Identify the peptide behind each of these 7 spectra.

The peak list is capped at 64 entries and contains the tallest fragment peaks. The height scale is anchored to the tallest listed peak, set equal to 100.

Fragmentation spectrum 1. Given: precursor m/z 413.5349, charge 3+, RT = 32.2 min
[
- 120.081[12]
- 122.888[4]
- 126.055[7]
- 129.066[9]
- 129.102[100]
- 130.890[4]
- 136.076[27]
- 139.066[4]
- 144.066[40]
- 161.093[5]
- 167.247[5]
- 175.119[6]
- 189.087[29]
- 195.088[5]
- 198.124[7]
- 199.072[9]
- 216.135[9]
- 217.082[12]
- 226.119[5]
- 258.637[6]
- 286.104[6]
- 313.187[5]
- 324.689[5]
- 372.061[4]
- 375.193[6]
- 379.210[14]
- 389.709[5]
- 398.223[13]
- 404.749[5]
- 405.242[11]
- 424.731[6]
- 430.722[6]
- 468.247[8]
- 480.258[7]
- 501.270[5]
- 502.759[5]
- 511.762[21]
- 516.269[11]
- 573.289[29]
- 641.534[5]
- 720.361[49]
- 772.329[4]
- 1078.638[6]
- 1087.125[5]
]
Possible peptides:
- DTSSKFGHGRF | high
Intensity explained: 41% | Bond coverage: 8 of 10 | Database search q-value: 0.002 | Protein match: 60S ribosomal protein L3 (LOC113506956, A0A7E5WYP5)
Fragment annotation: 120.081 F immonium | 189.087 a2 | 199.072 b2-H2O | 217.082 b2 | 258.637 y4++ | 286.104 b3-H2O | 375.193 y10+++ | 379.210 y3 | 424.731 y7++ | 468.247 y8++ | 502.759 y9-H2O++ | 511.762 y9++ | 516.269 y4 | 573.289 y5 | 720.361 y6

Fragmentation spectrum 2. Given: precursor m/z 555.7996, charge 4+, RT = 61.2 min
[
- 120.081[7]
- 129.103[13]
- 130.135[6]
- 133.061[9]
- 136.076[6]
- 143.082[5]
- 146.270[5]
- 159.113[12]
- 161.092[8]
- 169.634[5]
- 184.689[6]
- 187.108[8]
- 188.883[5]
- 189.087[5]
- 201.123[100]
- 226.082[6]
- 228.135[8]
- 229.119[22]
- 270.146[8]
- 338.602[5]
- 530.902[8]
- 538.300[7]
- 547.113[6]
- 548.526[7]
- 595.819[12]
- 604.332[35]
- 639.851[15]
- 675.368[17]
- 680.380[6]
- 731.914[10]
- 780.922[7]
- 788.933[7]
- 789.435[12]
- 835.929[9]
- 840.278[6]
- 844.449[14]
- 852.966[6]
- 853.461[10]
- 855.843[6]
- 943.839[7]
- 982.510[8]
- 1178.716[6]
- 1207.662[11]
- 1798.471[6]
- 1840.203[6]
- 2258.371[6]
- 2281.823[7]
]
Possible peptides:
- DLTSVQNLAAPKDQTIRHVN | fairly high
Intensity explained: 66% | Bond coverage: 9 of 19 | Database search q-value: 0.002 | Protein match: Uncharacterized protein LOC113508942 isoform X1 (LOC113508942, A0A7E5X5Q3)
Fragment annotation: 133.061 y1 | 143.082 internal AA | 159.113 internal SV-CO | 161.092 internal TS-CO | 187.108 internal SV | 189.087 internal TS | 201.123 a2 | 228.135 internal VQ | 229.119 b2 | 595.819 y10-NH3++ | 604.332 y10++ | 639.851 y11++ | 675.368 y12++ | 731.914 y13++ | 788.933 y14++ | 789.435 y14++ isotope | 844.449 y15-NH3++ | 852.966 y15++ | 853.461 y15++ isotope | 982.510 y8 | 1207.662 y10

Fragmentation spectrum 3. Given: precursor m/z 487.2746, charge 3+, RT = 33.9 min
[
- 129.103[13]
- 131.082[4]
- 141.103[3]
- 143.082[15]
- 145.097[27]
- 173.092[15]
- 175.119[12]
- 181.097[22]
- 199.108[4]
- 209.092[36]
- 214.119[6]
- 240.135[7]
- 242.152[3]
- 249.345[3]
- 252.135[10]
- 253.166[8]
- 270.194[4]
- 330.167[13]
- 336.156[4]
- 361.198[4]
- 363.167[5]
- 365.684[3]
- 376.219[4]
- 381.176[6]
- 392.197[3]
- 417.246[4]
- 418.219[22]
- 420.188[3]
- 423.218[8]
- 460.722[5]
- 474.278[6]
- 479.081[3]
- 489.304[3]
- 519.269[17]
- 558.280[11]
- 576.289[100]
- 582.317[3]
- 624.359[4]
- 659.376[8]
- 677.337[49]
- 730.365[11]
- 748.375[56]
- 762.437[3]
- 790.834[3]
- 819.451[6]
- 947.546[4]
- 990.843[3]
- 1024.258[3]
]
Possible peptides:
- AAAAVEKGTTAIGTAK | fairly high
Intensity explained: 12% | Bond coverage: 7 of 15 | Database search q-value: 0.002 | Protein match: Perilipin-4-like isoform X1 (LOC113502218, A0A7E5WFK9)
Fragment annotation: 129.103 y1-H2O | 143.082 b2 | 214.119 b3 | 376.219 y4 | 474.278 y10++ | 489.304 y5 | 659.376 y14++ | 762.437 y8 | 819.451 y9 | 947.546 y10

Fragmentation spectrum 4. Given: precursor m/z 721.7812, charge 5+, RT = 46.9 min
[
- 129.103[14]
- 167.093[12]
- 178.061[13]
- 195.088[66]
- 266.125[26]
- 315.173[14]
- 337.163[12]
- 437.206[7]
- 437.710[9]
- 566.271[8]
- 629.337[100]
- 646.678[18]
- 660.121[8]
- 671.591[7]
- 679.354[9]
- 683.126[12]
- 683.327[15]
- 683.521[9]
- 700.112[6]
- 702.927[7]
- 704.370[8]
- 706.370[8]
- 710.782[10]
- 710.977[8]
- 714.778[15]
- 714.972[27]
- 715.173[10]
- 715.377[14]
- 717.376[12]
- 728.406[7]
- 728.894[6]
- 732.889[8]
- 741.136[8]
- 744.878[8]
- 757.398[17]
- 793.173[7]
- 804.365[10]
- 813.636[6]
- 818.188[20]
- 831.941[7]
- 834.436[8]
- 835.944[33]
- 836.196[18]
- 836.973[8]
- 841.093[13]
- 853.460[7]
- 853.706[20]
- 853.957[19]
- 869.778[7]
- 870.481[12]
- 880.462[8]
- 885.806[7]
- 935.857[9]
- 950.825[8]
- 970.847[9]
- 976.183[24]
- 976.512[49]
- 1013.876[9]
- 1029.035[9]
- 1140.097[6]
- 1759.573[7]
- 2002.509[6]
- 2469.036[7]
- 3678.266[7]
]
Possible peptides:
- GHAATQIPARPVGAAGPDTPERPASNSKLQPGARASA | fairly high
Intensity explained: 46% | Bond coverage: 11 of 36 | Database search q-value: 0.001 | Protein match: Fibrosin-1-like protein isoform X1 (LOC113498910, A0A7E5W377)
Fragment annotation: 167.093 a2 | 195.088 b2 | 266.125 b3 | 315.173 y7++ | 337.163 b4 | 566.271 b6 | 629.337 y7 | 646.678 y19+++ | 679.354 b7 | 717.376 y21+++ | 757.398 y8 | 834.436 b18++ | 853.460 y9-NH3 | 869.778 b27+++ | 870.481 y9 | 976.183 y30+++ | 976.512 y30+++ isotope | 1013.876 y31+++

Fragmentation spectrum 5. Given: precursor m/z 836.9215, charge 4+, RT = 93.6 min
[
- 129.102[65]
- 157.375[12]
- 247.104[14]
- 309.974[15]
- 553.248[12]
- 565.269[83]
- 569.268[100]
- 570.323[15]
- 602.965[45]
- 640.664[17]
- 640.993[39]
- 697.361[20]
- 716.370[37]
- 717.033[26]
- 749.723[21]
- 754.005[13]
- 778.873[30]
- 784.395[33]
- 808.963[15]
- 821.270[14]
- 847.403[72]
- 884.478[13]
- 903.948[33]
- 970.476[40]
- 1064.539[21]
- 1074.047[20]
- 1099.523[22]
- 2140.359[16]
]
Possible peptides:
- DAAKAIQTLN(deam)GHGYDHLILNVEWSKPPQNN | fairly high
Intensity explained: 67% | Bond coverage: 12 of 29 | Protein match: Eukaryotic translation initiation factor 3 subunit G (LOC113494963, A0A7E5VLY5)
Fragment annotation: 247.104 y2 | 565.269 b16+++ | 569.268 y5 | 570.323 b6 | 602.965 b17+++ | 640.664 b18+++ | 697.361 y6 | 716.370 b20+++ | 778.873 b15++ | 784.395 y7 | 847.403 b16++ | 903.948 b17++ | 970.476 y8 | 1074.047 b20++ | 1099.523 y9

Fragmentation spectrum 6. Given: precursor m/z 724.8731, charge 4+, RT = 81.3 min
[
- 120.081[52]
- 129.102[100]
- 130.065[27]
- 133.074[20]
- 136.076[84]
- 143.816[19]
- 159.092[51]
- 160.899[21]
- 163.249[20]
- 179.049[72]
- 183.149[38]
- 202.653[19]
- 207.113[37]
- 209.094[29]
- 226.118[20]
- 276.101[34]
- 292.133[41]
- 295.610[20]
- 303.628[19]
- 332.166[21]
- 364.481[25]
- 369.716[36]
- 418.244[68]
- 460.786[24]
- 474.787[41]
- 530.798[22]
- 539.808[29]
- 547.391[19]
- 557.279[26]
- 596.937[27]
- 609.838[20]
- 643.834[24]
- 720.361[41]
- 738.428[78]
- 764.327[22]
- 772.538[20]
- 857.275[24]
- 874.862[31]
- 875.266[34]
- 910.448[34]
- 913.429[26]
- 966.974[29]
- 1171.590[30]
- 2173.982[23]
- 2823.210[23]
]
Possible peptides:
- KRPINEPLEGWYEIHGVSQGKSVLC(cam) | fairly high
Intensity explained: 39% | Bond coverage: 7 of 24 | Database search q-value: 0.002 | Protein match: Uncharacterized protein LOC113502037 (LOC113502037, A0A7E5WGF5)
Fragment annotation: 136.076 Y immonium | 159.092 W immonium | 179.049 y1 | 292.133 y2 | 369.716 b6++ | 418.244 b7++ | 474.787 b8++ | 530.798 b9-NH3++ | 720.361 y19+++ | 738.428 b6 | 910.448 y16++ | 1171.590 y11

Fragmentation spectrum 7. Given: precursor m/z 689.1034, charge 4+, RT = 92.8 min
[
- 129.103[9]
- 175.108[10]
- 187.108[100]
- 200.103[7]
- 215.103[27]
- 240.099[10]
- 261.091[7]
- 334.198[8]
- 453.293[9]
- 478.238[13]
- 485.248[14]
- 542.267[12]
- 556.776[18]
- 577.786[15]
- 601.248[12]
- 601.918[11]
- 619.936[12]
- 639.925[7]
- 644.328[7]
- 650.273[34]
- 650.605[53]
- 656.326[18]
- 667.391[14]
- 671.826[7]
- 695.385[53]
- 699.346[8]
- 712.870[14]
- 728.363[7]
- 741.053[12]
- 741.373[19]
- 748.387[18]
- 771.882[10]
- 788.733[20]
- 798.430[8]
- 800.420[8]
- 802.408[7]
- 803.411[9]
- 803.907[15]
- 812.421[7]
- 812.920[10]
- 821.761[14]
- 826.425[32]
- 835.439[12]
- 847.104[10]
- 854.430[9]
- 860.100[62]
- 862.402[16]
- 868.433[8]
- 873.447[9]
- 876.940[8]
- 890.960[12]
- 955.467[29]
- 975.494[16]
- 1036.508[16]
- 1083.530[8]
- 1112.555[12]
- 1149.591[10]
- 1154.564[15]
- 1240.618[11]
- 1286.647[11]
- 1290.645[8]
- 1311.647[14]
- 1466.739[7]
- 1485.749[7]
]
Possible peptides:
- DVNRPIMEQAIAQHLYRQGLEDVG with an M+1 precursor | high
Intensity explained: 54% | Bond coverage: 15 of 23 | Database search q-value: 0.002
Fragment annotation: 175.108 y2 | 187.108 a2 | 200.103 internal QA | 215.103 b2 | 261.091 internal ME | 478.238 b8++ | 485.248 b4 | 542.267 b9++ | 577.786 b10++ | 667.391 a6 | 695.385 b6 | 699.346 y12-NH3++ | 741.053 b19+++ | 798.430 a7 | 802.408 b14++ | 821.761 b21+++ | 826.425 b7 | 835.439 y15++ | 860.100 b22+++ | 873.447 y8 | 890.960 y16-NH3++ | 955.467 b8 | 1036.508 y9 | 1083.530 b9 | 1149.591 y10 | 1154.564 b10 | 1286.647 y11 | 1466.739 b13 | 1485.749 y13

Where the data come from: Sampled organism(s): Trichoplusia ni. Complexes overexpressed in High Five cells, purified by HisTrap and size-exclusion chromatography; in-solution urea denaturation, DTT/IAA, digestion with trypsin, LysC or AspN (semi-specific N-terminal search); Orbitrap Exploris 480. Sample details: strain: High Five cells; material: purified recombinant human UBR4/KCMF1/CALM1 complex with copurified insect proteins; extract: HisTrap affinity and size-exclusion purification. The digest was prepared with Asp-N. The fragmentation method was HCD, and the measurements were made on Orbitrap Exploris 480.